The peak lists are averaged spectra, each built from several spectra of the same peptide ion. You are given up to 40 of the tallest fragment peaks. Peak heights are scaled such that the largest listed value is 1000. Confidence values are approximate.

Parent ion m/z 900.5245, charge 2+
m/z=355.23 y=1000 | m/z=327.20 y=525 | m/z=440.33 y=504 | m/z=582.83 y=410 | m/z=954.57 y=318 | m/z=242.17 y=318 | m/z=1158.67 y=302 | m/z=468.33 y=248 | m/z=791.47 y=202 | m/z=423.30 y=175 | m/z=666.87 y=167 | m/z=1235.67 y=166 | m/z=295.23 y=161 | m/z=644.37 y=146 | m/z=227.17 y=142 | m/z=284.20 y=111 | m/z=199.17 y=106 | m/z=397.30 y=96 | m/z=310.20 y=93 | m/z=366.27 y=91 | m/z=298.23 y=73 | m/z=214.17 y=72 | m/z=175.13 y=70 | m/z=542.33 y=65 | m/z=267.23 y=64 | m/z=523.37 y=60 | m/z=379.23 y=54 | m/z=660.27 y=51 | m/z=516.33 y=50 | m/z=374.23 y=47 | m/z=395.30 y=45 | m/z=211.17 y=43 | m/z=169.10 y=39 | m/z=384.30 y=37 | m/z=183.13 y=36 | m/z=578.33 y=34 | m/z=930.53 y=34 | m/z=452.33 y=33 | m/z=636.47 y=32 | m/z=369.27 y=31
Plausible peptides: {"ILAGIPAPIYFGALIDR": "99%"}
Modified residues: none; Molecular formula: C87H138N20O21; Calculated monoisotopic mass: 1799.0345 Da; Share of listed intensity explained: 67%; Order taken from the database: P8-I9, G12-A13, L14-D16
Assigned peaks: {"y(1)": 175.13, "a(2)": 199.17, "b(2)": 227.17, "b(3)": 298.23, "a(4)": 327.20, "b(4)": 355.23, "a(5)": 440.33, "b(5)": 468.33, "y(4)": 516.33, "y(10) 2+": 582.83, "b(7)": 636.47, "y(6)": 644.37, "y(12) 2+": 666.87, "y(7)": 791.47, "y(8)": 954.57, "y(11)": 1235.67}

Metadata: organism=Rattus norvegicus. Ion dissociation was performed by CID. The fragment scans are low resolution (about ±0.5 m/z).